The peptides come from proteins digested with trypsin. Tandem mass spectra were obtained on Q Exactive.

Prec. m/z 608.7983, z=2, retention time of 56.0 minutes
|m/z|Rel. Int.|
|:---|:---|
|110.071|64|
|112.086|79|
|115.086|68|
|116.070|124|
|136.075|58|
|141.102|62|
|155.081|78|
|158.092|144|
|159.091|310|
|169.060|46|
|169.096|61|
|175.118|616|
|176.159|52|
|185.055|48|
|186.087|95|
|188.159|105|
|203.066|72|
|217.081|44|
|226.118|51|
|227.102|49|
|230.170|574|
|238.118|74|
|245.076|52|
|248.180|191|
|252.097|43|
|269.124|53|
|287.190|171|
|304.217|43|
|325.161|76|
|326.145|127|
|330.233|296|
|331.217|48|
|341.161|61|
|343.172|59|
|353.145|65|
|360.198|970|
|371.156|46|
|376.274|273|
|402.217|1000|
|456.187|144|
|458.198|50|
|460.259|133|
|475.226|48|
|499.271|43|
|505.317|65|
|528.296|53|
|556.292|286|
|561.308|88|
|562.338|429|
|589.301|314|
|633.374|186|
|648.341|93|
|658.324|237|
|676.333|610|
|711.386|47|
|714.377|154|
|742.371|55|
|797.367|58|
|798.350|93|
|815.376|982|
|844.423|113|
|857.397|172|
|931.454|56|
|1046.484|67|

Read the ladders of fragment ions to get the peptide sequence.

The precursor at m/z 608.7983, charge 2+, has a neutral mass of 1215.582 Da.

With water plus a proton (19.018) as the starting point, the y ladder from the C-terminus reads:
y1 175.118: +156.100 = R
y3 360.198: +185.080 = a gap that could be A + N, or G + Q
y4 475.226: +115.028 = tentatively D
y(n) 815.376: +340.150 = an unread stretch
Remaining mass between the last y ion and MH+: 401.21 = a gap that could be D + G, after taking off the terminal +229.16

In the b series, reading runs from the N-terminus and begins at a proton (1.007):
b1 287.190: +286.183 = G with the terminal +229.16
b2 402.217: +115.027 = D
b3 499.271: +97.054 = P
b4 556.292: +57.021 = G
b5 742.371: +186.079 = W
b6 857.397: +115.026 = tentatively D
Mass difference, last b ion to MH+ minus H2O: 341.18 = an unread stretch

These steps get as far as [TMT6plex]-GDPGW<gap 115.026><gap 185.080>R, leaving the gaps open.

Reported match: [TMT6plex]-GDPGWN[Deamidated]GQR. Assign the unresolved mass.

- N[Deamidated]: calculated 115.027, observed 115.026
- GQ: calculated 185.080, observed 185.080
Peptide mass: 1215.584 Da (calculated).

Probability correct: 99%
Peak annotations: 112.086: immonium R-NH3 | 155.081: PG internal | 158.092: y1-NH3 | 159.091: immonium W | 175.118: y1 | 186.087: GQ internal | 230.170: intact tag | 238.118: y4(2+) | 287.190: b1 | 341.161: PGW internal | 343.172: y3-NH3 | 360.198: y3 | 402.217: b2 | 456.187: DPGW internal | 458.198: y4-NH3 | 475.226: y4 | 499.271: b3 | 528.296: a4 | 556.292: b4 | 714.377: a5 | 742.371: b5 | 798.350: y7-NH3 | 815.376: y7 | 857.397: b6